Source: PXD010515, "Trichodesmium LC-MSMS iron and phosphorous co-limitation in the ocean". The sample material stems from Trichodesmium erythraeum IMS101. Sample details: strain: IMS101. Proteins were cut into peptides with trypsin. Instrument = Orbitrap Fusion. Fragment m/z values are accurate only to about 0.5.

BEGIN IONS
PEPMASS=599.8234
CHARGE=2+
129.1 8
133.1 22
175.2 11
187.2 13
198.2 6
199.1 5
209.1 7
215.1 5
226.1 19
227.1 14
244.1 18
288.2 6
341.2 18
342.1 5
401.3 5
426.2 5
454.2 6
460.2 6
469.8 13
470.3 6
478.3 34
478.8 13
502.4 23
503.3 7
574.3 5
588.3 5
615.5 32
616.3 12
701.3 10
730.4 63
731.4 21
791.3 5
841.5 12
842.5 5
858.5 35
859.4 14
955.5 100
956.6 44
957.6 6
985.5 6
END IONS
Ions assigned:
175.2,y1
288.2,y2
401.3,y3
502.4,y4
615.5,y5
730.4,y6
858.5,y7
955.5,y8
478.3,y8++
244.1,b2
341.2,b3
841.5,y7-NH3
226.1,b2-H2O
503.3,y4 isotope
616.3,y5 isotope
731.4,y6 isotope
842.5,y7-NH3 isotope
859.4,y7 isotope
956.6,y8 isotope
ID: DQPQDITIIR, high, 99%
Calculated monoisotopic mass: 1197.6354 Da
Precursor mass error: -2.6 ppm
Explained intensity: 74%
Cleavages seen: 8 of 9
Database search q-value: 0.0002
Protein match: Carboxyl-terminal-processing protease (Tery_1138, Q116S4)
Residues: 187-196
Precursor neutral mass: 1197.632 Da